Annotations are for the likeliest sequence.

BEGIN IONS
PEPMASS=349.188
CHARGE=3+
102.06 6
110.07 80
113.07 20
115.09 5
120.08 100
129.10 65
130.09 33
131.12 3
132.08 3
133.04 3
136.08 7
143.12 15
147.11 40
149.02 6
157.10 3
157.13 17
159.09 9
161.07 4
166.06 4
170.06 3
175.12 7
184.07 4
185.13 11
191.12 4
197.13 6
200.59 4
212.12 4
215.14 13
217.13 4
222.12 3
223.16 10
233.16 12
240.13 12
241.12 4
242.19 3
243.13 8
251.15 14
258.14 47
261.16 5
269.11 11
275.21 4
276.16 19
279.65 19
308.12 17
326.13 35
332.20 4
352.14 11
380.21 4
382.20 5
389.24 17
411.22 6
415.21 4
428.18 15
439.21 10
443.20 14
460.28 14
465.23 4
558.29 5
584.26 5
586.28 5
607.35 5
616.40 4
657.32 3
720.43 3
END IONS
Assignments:
147.11,y1
276.16,y2
389.24,y3
460.28,y4
607.35,y5
720.43,y6
326.13,b3
439.21,b4
586.28,b5
657.32,b6
129.10,y1-H2O
130.09,y1-NH3
258.14,y2-H2O
308.12,b3-H2O
161.07,a2
411.22,a4
558.29,a5
157.13,int. AL-CO
185.13,int. AL
215.14,int. LE-CO
223.16,int. HL-CO
233.16,int. LF-CO
243.13,int. LE
251.15,int. HL
261.16,int. LF
269.11,int. MH
332.20,int. LFA
102.06,immonium E
110.07,immonium H
120.08,immonium F
Likeliest peptide: GMHLFALEK 0.99
Mods: none
Molecular formula: C48H76N12O12S
Theoretical neutral mass: 1044.5426 Da
Matched intensity: 73%
Backbone bonds with an ion: 6 of 8
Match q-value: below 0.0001
Source protein: Elongator complex protein 1 (NCU01486, V5INF5)
Position in protein: 476-484
Species: Neurospora crassa
Neutral mass: 1044.542 Da

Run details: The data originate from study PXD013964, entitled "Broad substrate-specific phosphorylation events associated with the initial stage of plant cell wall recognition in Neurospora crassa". Sample: Neurospora crassa. Recorded for this sample: strain: FGSC 2489; genotype: wild type; medium: Vogel's salts, pre-grown on 2% sucrose; treatment: D-xylose; dose: 2 mM; time: 2 minute. The digest was prepared with trypsin. What were the spectra measured on? Q Exactive.